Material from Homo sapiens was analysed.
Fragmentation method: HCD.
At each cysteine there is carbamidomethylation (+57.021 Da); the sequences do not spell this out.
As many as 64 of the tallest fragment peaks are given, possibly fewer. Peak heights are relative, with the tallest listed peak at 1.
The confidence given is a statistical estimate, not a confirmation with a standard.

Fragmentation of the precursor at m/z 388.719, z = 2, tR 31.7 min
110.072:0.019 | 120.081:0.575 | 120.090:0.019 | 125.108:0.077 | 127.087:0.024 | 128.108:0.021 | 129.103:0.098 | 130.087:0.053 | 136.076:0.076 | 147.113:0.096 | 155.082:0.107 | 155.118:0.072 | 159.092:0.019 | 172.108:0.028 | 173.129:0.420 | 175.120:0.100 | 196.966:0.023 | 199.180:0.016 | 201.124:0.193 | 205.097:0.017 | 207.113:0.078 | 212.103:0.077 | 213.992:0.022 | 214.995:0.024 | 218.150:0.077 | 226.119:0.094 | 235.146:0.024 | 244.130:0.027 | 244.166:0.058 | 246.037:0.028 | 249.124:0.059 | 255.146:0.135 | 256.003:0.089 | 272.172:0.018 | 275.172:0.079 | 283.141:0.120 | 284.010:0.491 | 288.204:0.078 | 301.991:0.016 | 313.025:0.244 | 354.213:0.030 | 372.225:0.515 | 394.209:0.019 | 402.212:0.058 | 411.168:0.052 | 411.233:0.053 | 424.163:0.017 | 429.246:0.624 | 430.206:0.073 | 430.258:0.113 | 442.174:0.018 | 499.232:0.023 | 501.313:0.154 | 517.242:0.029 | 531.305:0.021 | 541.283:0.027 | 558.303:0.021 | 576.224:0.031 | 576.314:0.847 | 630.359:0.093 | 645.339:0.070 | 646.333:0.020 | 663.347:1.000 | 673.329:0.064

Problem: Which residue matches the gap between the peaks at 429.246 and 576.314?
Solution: A residue mass of 147.068, that of phenylalanine (F), matches the observed gap of 147.068.

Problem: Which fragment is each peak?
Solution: immonium F (120.081), internal GP-CO (127.087), y1-H2O (129.103), y1-NH3 (130.087), y1 (147.113), internal GP (155.082), a2 (173.129), b2 (201.124), internal FG (205.097), internal GPG (212.103), y2 (218.150), internal PGA (226.119), y3 (275.172), internal GPGA (283.141), y4-H2O (354.213), y4 (372.225), y5 (429.246), b6-H2O (541.283), y6 (576.314), y7-H2O (645.339), y7 (663.347)

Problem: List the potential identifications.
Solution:
  LSFGPGAK (very high)